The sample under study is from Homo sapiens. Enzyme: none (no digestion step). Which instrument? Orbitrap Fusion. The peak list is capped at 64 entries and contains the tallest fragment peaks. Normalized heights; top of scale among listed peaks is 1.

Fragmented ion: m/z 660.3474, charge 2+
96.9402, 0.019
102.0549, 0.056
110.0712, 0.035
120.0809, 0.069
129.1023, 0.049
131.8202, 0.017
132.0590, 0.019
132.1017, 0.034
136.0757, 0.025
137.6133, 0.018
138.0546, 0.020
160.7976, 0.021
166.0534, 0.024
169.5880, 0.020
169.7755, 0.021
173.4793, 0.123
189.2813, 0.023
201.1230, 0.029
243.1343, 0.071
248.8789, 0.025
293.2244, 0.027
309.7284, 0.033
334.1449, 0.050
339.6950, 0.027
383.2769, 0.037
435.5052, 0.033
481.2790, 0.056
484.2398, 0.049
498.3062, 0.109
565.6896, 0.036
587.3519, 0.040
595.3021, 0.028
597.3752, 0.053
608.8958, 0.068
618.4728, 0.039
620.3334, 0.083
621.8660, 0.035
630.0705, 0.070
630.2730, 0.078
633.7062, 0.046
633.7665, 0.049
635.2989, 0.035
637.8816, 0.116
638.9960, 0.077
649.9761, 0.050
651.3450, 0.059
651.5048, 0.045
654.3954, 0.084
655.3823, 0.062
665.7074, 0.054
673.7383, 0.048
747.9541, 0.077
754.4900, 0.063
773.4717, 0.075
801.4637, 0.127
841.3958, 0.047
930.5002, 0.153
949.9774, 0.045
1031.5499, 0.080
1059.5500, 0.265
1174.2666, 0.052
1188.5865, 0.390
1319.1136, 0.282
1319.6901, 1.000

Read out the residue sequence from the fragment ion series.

Charge 2+ and m/z 660.3474 put the neutral mass of the precursor at 1318.680 Da.

Reading the b ions from the N-terminus, with a proton (1.007) as the start:
b? 383.2769: +382.2696 = unidentified residues
b? 498.3062: +115.0293 = D
b? 597.3752: +99.0690 = V
b? 654.3954: +57.0202 = G
b? 801.4637: +147.0683 = F
b? 930.5002: +129.0365 = E
b? 1059.5500: +129.0498 = E
b? 1188.5865: +129.0365 = E
Last b ion to whole peptide (MH+, less water): 113.09 = L/I

Combined: [gap 382.2696]DVGFEEEL. These steps give only the mass of each gap. L stands for leucine or isoleucine, which have the same mass.

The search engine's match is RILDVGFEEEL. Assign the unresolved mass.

RIL weighs 382.269, for the gap of 382.2696.
Total: 1318.677 Da calculated, 1318.680 Da from the precursor.

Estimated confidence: confident
Peak identities:
- immonium E, 102.0549
- immonium F, 120.0809
- y1, 132.1017
- y2-H2O, 243.1343
- b3, 383.2769
- b4-NH3, 481.2790
- b4, 498.3062
- b5, 597.3752
- precursor-H2O++, 651.3450
- b6, 654.3954
- a7, 773.4717
- b7, 801.4637
- b8, 930.5002
- a9, 1031.5499
- b9, 1059.5500
- b10, 1188.5865
- precursor, 1319.6901